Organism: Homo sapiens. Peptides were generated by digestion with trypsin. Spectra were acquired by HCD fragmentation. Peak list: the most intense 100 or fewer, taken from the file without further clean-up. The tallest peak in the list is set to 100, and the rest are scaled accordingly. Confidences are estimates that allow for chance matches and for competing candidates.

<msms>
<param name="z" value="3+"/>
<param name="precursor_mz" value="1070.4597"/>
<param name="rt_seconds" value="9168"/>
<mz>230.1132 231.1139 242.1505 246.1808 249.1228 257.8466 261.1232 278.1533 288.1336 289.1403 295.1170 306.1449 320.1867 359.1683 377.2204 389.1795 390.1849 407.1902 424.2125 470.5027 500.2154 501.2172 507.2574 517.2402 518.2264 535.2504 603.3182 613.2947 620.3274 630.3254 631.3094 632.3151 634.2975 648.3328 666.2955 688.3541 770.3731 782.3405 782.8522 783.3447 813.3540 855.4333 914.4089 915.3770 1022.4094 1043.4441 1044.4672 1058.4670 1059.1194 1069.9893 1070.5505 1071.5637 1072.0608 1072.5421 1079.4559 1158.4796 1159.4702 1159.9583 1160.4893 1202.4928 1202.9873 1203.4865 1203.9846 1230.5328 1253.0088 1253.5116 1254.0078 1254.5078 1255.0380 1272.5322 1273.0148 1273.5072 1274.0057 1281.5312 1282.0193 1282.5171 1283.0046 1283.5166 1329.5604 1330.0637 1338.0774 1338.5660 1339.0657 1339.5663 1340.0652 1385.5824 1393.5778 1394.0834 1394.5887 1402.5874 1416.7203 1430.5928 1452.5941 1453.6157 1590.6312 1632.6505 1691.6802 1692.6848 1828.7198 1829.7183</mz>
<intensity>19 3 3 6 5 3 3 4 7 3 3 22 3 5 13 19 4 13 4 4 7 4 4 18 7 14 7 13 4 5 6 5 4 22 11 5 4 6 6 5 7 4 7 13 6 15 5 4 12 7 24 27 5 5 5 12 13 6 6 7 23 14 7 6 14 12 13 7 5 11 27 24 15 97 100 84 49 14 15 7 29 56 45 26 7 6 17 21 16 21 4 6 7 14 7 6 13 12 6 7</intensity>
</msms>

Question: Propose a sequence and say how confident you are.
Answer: TGFTQLGTSC(cam)ITNHTC(cam)SNADETFC(cam)EMVK
Estimated probability: 99%
Competing matches: none in contention

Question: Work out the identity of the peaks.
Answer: 246.1808 y2; 377.2204 y3; 666.2955 y5; 813.3540 y6; 914.4089 y7; 1043.4441 y8; 1158.4796 y9; 1430.5928 y12; 1590.6312 y13; 1691.6802 y14; 1828.7198 y15; 1022.4094 y17 2+; 1202.4928 y20 2+; 1253.0088 y21 2+; 1281.5312 y22 2+; 1338.0774 y23 2+; 1452.5941 y25 2+; 306.1449 b3; 407.1902 b4; 535.2504 b5; 648.3328 b6; 1272.5322 b23 2+; 1273.0148 y22-NH3 2+; 1329.5604 y23-NH3 2+; 1393.5778 y24-NH3 2+; 288.1336 b3-H2O; 389.1795 b4-H2O; 517.2402 b5-H2O; 518.2264 b5-NH3; 630.3254 b6-H2O; 631.3094 b6-NH3; 278.1533 a3; 507.2574 a5; 230.1132 TQ internal; 231.1139 MV internal; 242.1505 QL internal; 249.1228 FT internal; 390.1849 b4-H2O M+1; 1253.5116 y21 2+ M+1; 1254.0078 y21 2+ M+2; 1254.5078 y21 2+ M+3; 1273.5072 y22-NH3 2+ M+1; 1274.0057 y22-NH3 2+ M+2; 1330.0637 y23-NH3 2+ M+1; 1394.0834 y24-NH3 2+ M+1; 1394.5887 y24-NH3 2+ M+2; 1692.6848 y14 M+1; 1829.7183 y15 M+1

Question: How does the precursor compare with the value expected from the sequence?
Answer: Compared with the calculated m/z (1070.4596), the error amounts to +0.1 ppm.

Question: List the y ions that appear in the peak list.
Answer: y2, y3, y5, y6, y7, y8, y9, y12, y13, y14, y15, y17, y20, y21, y22, y23 and y25.